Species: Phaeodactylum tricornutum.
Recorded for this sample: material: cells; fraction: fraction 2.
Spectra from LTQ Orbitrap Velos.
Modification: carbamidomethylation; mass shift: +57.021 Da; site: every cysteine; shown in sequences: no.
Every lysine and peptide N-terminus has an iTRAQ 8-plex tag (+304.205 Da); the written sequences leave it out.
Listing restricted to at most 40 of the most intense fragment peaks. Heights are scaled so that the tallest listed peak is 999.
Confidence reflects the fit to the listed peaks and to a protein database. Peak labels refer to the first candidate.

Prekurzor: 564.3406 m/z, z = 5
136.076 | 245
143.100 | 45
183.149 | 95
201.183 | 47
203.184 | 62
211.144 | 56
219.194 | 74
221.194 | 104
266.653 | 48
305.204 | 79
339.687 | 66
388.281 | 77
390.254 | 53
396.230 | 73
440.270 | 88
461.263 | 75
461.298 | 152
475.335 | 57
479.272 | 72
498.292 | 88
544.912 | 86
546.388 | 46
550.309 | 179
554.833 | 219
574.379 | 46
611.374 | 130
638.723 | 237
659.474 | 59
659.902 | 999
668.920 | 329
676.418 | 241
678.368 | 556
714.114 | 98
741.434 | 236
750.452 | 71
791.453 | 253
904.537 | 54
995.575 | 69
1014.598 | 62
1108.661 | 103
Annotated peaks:
390.254  y4(2+)
995.575  y6
498.292  y6(2+)
1108.661  y7
554.833  y7(2+)
611.374  y8(2+)
659.902  y9(2+)
440.270  y9(3+)
741.434  y10(2+)
638.723  y11(3+)
676.418  y12(3+)
714.114  y13(3+)
479.272  b2
550.309  b3
678.368  b4
791.453  b5
904.537  b6
668.920  b7(2+)
750.452  b8(2+)
461.263  b2-H2O
183.149  internal PI-CO
211.144  internal PI
546.388  internal IK
659.474  internal IIK
136.076  imm. Y
Rank 1: SSAQIIKYPIITDKATR (almost certain)
Modified residues: only the fixed ones
Precursor error: -8.0 ppm
Share of listed intensity explained: 81%